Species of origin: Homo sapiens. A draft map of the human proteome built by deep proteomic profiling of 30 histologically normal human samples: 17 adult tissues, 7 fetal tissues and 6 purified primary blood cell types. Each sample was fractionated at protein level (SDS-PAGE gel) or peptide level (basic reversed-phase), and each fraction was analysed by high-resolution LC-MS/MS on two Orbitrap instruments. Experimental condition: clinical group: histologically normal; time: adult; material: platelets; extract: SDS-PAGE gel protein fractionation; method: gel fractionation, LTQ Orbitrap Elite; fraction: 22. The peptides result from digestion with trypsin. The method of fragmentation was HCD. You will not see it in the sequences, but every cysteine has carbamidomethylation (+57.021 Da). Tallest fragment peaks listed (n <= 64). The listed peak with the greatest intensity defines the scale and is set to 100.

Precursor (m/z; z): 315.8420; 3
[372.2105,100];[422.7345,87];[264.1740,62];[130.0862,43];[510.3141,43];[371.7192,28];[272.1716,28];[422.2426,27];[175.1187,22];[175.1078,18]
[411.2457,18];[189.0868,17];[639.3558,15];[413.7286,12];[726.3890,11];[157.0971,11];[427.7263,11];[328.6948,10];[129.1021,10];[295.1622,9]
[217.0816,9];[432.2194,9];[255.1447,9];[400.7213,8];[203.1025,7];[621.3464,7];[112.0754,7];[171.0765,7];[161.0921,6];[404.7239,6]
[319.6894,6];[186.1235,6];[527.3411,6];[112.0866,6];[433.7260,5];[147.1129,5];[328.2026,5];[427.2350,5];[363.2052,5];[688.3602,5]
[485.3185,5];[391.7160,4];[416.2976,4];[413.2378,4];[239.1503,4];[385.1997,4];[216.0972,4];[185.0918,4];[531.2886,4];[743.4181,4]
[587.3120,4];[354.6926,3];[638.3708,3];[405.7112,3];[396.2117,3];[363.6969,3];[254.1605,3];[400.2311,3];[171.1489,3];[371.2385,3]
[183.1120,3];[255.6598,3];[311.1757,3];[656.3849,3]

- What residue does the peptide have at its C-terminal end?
  Arginine (R).

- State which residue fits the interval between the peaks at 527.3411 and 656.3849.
  Gap 129.0438: glutamine (Q) with deamidation, residue mass 129.0426.

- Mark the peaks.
  * 175.1187 = y1+ +R
* 272.1716 = y2+ +P
* 527.3411 = y4+ +VR
* 264.1740 = y4++
* 656.3849 = y5+ +Q(+0.98)
* 328.6948 = y5++
* 743.4181 = y6+ +S
* 372.2105 = y6++
* 422.7345 = y7++ +T
* 203.1025 = b2+ +TT
* 254.1605 = y2-H2O+
* 255.1447 = y2-NH3+
* 411.2457 = y3-NH3+
* 510.3141 = y4-NH3+
* 255.6598 = y4-NH3++
* 639.3558 = y5-NH3+
* 726.3890 = y6-NH3+
* 363.2052 = y6-H2O++
* 363.6969 = y6-NH3++
* 413.7286 = y7-H2O++
* 185.0918 = b2-H2O+
* 175.1078 = a2+
* 161.0921 = int TS-CO
* 171.0765 = int TS-H2O
* 189.0868 = int TS
* 217.0816 = int SQ(+0.98)
* 112.0866 = imm(R-NH3)

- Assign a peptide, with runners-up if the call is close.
  TTSQ(+0.98)VRPR 99%

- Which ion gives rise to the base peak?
  The peak at m/z 372.2105 comes from y6++, that is, the last 6 residues (SQVRPR), charge 2+.